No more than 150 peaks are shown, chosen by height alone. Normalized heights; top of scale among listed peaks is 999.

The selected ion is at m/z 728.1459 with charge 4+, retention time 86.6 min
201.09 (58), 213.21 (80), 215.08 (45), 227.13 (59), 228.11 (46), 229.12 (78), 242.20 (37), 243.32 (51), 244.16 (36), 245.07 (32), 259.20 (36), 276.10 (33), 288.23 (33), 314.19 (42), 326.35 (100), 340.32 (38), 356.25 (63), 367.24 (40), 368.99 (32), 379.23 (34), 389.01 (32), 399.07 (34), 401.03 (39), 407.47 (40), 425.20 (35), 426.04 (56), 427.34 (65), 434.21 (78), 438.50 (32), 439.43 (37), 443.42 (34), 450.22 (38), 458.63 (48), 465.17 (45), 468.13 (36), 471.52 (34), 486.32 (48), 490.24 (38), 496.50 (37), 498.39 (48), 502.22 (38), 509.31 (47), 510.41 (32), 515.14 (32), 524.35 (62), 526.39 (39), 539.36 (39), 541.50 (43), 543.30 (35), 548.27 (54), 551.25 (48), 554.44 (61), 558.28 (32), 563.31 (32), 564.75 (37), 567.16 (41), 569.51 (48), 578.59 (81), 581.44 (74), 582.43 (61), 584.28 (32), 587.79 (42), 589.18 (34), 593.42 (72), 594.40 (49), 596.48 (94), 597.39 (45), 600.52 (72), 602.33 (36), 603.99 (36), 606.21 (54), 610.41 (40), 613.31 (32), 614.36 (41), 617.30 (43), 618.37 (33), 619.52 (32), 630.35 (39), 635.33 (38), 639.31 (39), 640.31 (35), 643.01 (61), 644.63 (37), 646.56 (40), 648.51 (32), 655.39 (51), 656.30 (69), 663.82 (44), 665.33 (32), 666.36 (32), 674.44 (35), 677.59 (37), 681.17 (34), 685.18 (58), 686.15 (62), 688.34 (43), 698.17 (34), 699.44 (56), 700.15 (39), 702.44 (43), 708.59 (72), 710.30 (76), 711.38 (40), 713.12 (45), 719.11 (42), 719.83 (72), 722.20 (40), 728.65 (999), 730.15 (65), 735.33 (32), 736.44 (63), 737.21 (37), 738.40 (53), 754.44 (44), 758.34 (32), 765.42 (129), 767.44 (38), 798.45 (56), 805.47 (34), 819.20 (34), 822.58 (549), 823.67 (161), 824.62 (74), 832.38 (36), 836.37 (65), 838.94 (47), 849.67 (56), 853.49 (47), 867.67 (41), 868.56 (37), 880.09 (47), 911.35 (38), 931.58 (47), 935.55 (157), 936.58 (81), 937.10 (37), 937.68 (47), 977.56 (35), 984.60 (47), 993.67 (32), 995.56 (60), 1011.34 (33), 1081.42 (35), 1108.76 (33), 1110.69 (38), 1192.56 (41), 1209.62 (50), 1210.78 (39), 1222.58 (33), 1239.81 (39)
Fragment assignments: 379.23 = y3 +FGR, 593.42 = y5 +TL, 708.59 = y6 +D, 765.42 = y7 +G, 822.58 = y8 +G, 935.55 = y9 +I, 702.44 = y14(2+), 836.37 = y17(2+) +PVA, 213.21 = b2 +VL, 326.35 = b3 +L, 867.67 = b8, 1110.69 = b10 +NE, 1239.81 = b11 +E, 931.58 = b18(2+), 1209.62 = b24(2+), 805.47 = y8-17, 823.67 = y8 13C, 936.58 = y9 13C
Ranked matches:
1) VLLVLAEENEEPVAGALNLIGGDTLFGR: 99%
Chemical formula: C130H213N33O42 | Share of listed intensity explained: 21% | Precursor neutral mass: 2908.554 Da | Residues whose order the peaks leave open: V1-L2, V4-E8, N9-E10, P12-A14, G15-N18, F26-R28

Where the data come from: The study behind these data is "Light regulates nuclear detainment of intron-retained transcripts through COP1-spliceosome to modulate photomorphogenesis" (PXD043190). The sample was prepared from Arabidopsis thaliana. The sample: genotype: DCS4 overexpression (Flag tag); treatment: immunoprecipitation bait DCS4 (Flag tag). The peptides come from proteins digested with trypsin. For these measurements the instrument was Orbitrap Fusion and fragmentation was done by HCD. Fragment m/z values are accurate only to about 0.5.